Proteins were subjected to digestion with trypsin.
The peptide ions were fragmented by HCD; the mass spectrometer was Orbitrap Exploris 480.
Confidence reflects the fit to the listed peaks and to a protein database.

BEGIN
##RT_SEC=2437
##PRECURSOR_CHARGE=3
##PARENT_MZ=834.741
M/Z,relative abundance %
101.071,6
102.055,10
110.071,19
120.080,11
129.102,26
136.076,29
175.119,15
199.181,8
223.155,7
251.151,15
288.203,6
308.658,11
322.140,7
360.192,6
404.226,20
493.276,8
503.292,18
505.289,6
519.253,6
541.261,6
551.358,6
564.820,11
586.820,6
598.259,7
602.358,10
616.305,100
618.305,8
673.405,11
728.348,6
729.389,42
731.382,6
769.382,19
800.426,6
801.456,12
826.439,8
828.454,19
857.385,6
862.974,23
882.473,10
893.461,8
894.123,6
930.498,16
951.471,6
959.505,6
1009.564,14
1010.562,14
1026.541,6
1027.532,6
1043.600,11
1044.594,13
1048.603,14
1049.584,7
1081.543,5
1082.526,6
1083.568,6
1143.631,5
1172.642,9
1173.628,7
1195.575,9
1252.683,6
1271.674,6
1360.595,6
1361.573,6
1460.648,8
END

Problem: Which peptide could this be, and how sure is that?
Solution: HLNAEYEEGTSEVIEQAVSQLR
Certainty: 0.99

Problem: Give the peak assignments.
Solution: 136.08 -> Y immonium, 110.07 -> H immonium, 503.29 -> y4, 930.50 -> y8, 251.15 -> b2, 175.12 -> y1, 1044.59 -> y9 13C, 801.46 -> y7, 1043.60 -> y9, 673.41 -> y6, 102.06 -> E immonium, 602.36 -> y5, 223.16 -> a2, 728.35 -> b6, 857.39 -> b7, 288.20 -> y2, 101.07 -> Q immonium, 1026.54 -> y9-NH3, 1271.67 -> y11

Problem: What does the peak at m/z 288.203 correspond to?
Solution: For m/z 288.203, the assignment is y2: the last 2 residues (LR), charge 1+.